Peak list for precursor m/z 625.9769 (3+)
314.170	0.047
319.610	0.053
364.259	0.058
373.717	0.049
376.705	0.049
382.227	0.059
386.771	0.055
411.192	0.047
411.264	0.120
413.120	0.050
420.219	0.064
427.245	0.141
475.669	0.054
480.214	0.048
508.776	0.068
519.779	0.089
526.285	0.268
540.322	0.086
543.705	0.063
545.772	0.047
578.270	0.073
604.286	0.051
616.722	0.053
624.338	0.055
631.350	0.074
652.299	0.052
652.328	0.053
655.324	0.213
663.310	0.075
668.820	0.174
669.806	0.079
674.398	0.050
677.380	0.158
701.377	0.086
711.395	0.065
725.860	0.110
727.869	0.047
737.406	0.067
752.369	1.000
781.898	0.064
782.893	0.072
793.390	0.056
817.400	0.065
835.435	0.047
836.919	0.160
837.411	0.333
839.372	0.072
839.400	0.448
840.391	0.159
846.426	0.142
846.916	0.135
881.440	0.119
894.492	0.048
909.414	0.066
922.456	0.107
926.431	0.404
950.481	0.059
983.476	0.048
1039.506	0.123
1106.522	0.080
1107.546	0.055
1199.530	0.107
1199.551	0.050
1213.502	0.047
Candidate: [Carbamidomethyl]-GAQLLHC[Carbamidomethyl]LSSPEDVHR
Confidence: 85%
Not ruled out: anything else, probability 15%
Modified residues: carbamidomethylation on the N-terminus and carbamidomethylation on C7
Calculated monoisotopic mass: 1874.9057 Da
Bonds covered: 9 of 15
Protein's organism: Mus musculus
Neutral mass: 1874.909 Da
Identified fragments:
y5	655.324
y6	752.369
y7	839.400
y8	926.431
y9	1039.506
y10	1199.551
y11^2	668.820
y13^2	781.898
y15^2	881.440
b5	540.322
b6	677.380
b7	837.411
b8	950.481
y7-H2O^2	411.192
y8-NH3	909.414
y14-H2O^2	836.919
b10-H2O	1106.522
b10-NH3	1107.546

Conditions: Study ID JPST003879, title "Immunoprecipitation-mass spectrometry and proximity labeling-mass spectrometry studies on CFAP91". Species sampled: Mus musculus. Recorded for this sample: method: nanoLC-MS/MS, timsTOF Pro. Digested with trypsin.